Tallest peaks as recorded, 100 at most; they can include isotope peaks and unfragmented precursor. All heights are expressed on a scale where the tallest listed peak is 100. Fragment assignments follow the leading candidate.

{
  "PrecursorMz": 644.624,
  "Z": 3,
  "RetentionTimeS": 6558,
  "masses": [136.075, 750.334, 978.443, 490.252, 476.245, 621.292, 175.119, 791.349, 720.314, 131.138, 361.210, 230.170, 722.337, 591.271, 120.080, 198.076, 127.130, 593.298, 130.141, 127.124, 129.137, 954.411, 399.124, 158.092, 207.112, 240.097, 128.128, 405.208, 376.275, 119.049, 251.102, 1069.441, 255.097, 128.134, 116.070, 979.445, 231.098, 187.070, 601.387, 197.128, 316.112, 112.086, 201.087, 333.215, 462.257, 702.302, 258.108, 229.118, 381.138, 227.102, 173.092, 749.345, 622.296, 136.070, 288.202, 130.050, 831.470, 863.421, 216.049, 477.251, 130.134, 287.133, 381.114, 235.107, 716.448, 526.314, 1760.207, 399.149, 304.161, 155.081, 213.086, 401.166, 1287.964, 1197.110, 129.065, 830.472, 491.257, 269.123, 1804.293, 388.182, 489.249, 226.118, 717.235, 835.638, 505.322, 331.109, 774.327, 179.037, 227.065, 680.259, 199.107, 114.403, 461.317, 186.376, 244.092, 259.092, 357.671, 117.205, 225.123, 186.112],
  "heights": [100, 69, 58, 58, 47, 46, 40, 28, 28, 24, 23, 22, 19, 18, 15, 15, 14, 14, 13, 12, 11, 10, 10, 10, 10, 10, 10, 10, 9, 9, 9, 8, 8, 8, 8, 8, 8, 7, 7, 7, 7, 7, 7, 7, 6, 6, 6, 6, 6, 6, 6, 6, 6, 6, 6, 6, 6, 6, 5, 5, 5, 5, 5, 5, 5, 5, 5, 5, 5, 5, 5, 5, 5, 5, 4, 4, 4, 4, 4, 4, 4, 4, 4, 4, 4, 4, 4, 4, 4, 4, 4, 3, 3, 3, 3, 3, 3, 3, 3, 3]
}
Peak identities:
  112.09 imm. R-NH3
  127.12 reporter
  127.13 reporter
  128.13 reporter
  128.13 reporter
  129.14 reporter
  130.13 reporter
  130.14 reporter
  131.14 reporter
  136.08 imm. Y
  155.08 AT-H2O internal
  158.09 y1-NH3
  173.09 AT internal
  175.12 y1
  187.07 DA internal
  201.09 AE internal
  207.11 YA-CO internal
  213.09 TE-H2O internal
  229.12 LD internal
  230.17 whole tag
  231.10 TE internal
  235.11 YA internal
  287.13 y2-NH3
  304.16 y2
  316.11 AED internal
  333.22 a1
  361.21 b1
  388.18 y3-NH3
  405.21 y3
  462.26 a2
  476.25 y4
  477.25 y4 isotope
  490.25 b2
  491.26 b2 isotope
  591.27 y5
  593.30 a3
  621.29 b3
  622.30 b3 isotope
  702.30 y6-H2O
  720.31 y6
  722.34 a4
  750.33 b4
  774.33 y7-NH3
  791.35 y7
  863.42 b5
  954.41 y8
  978.44 b6
  979.45 b6 isotope
  1069.44 y9
ID: (tmt)-MEMELDYAEDATER
Chance of being right: 99%
Modifications: a TMT 6/10/11-plex tag on the N-terminus | Elemental formula: C77[13C]4H127N18[15N]O31S2 | Monoisotopic mass: 1930.8491 Da | Share of listed intensity explained: 75% | Source protein: G patch domain-containing protein 8 (GPATCH8, Q9UKJ3) | Protein positions: 84-97 | Observed mass: 1930.850 Da | Order not shown by the fragments: none

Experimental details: The sample was sourced from Homo sapiens. Sample details: strain: MIA PaCa-2; material: cells. Proteolytic enzyme: trypsin. Instrument = Q Exactive.